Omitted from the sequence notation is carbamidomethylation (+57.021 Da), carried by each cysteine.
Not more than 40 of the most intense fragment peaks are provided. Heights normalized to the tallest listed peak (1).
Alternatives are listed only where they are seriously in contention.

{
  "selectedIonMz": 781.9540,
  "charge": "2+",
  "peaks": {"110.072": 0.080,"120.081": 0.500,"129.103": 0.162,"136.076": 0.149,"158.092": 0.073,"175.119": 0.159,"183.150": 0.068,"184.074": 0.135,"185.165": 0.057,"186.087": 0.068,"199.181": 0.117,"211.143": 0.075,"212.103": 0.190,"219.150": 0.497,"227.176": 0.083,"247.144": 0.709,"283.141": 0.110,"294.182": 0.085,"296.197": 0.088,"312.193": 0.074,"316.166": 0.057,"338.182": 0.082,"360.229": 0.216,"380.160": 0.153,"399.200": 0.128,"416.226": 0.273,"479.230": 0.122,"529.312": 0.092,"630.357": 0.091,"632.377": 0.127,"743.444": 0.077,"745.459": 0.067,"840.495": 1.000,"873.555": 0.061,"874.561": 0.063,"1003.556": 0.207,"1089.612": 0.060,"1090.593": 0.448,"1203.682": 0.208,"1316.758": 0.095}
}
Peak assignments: 120.081 immonium F | 136.076 immonium Y | 158.092 y1-NH3 | 175.119 y1 | 183.150 PL-CO internal | 199.181 LL-CO internal | 211.143 PL internal | 219.150 a2 | 227.176 LL internal | 247.144 b2 | 294.182 PLT-H2O internal | 312.193 PLT internal | 360.229 b3 | 399.200 y4-NH3 | 416.226 y4 | 529.312 y5 | 630.357 y6 | 743.444 y7 | 840.495 y8 | 1003.556 y9 | 1090.593 y10 | 1203.682 y11 | 1316.758 y12
Call: FVLLSYPLTLPSGR
ID confidence: 99%
Modified residues: none | Elemental formula: C75H119N17O19 | Backbone bonds with an ion: 10 of 13 | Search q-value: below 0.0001 | Precursor neutral mass: 1561.893 Da | Order not fixed by the main ion series: F1-V2, P11-G13

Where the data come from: The sample was taken from Neurospora crassa. Recorded for this sample: strain: FGSC 2489; genotype: wild type; medium: Vogel's salts, pre-grown on 2% sucrose; treatment: D-galacturonic acid + L-rhamnose; dose: 1 mM each; time: 2 minute. The enzyme used for digestion was trypsin. Instrument for these spectra: Q Exactive.